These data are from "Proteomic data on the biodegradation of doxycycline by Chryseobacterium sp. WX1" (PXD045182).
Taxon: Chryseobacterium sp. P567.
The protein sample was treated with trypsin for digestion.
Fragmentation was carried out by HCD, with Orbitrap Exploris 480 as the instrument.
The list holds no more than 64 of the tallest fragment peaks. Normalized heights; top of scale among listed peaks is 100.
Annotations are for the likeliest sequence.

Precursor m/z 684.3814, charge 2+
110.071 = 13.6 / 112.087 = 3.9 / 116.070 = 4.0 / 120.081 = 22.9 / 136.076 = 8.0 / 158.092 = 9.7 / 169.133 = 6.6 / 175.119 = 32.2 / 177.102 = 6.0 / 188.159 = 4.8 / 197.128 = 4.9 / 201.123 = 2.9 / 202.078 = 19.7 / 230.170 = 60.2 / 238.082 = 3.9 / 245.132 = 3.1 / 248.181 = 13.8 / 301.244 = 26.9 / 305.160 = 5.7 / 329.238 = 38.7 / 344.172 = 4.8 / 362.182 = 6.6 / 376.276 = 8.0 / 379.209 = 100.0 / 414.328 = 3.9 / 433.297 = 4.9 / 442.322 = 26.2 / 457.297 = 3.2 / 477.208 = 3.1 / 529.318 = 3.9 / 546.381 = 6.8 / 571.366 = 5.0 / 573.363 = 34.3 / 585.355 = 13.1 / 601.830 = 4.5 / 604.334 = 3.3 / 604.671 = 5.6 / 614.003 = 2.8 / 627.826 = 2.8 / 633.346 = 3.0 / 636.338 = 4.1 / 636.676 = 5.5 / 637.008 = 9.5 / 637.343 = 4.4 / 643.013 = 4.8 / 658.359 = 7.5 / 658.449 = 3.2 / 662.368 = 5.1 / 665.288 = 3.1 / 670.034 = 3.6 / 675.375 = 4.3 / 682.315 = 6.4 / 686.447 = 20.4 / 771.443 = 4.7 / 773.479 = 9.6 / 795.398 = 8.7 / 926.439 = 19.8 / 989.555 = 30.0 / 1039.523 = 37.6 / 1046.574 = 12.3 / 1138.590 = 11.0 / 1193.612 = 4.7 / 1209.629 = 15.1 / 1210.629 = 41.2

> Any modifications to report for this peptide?
Yes. Modification(s): a TMT 6/10/11-plex tag on the N-terminus.

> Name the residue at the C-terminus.
That is arginine (R).

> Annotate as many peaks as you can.
379.21 y3, 230.17 whole tag, 329.24 b1, 1039.52 y9, 573.36 b3, 175.12 y1, 989.56 b7, 301.24 a1, 442.32 b2, 120.08 immonium F, 686.45 b4, 926.44 y8, 1046.57 b8, 158.09 y1-NH3, 773.48 b5, 795.40 y7, 362.18 y3-NH3, 682.32 y6, 305.16 y2-NH3, 675.38 parent-H2O(2+), 112.09 immonium R-NH3, 414.33 a2, 658.45 a4, 665.29 y6-NH3, 477.21 y4-NH3, 245.13 int(IM), 201.12 int(IS)

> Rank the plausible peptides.
(tmt)-VIMISTDGFR
Conf.: 0.99

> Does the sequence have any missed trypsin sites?
None.